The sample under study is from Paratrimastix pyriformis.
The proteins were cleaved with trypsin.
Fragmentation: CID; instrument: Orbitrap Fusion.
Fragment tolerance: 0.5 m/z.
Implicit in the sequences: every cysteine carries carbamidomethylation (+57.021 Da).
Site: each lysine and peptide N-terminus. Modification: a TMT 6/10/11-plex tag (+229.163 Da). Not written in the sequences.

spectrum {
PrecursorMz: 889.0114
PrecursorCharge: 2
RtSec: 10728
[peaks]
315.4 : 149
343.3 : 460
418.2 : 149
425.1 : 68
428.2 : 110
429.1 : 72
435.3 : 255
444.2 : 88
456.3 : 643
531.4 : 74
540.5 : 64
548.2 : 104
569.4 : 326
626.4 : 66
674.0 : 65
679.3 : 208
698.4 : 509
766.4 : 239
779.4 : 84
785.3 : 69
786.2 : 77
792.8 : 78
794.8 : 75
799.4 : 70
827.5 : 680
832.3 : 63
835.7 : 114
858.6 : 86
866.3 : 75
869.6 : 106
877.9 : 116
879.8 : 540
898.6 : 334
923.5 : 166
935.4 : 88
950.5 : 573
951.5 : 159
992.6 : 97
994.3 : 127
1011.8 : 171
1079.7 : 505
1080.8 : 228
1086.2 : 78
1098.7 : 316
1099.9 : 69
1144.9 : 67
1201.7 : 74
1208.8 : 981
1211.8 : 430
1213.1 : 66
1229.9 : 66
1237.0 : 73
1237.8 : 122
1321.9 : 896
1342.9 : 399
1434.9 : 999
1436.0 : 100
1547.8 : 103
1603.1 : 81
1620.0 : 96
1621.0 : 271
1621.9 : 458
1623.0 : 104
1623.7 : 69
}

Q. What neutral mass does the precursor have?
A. 1776.008 Da; that is (m/z − 1.00728) times 2.

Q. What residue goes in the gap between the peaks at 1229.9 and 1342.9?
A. Peak-to-peak difference 113.0; matches leucine or isoleucine (L/I), residue mass 113.1.

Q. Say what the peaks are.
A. y12 1434.9, y10 1208.8, y11 1321.9, b5 827.5, b2 456.3, y8 950.5, parent-H2O^2 879.8, b4 698.4, y9 1079.7, b1 343.3, b9-H2O 1211.8, b10 1342.9, b6 898.6, b3 569.4, b8 1098.7, y3 435.3, y6 766.4, y9 iso1 1080.8, y5 679.3, b7 1011.8, y8 iso1 951.5, a1 315.4, y3-NH3 418.2, a2 428.2, y4 548.2, y12 iso1 1436.0, b12 1603.1, a9 1201.7, a5 799.4, b8 iso1 1099.9, b9 1229.9, y9^2 540.5

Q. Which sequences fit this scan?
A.
#1 LLIEEALSMLPYR, 99%

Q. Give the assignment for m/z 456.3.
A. mz=456.3; ion=b2; description=the first 2 residues (LL), charge 1+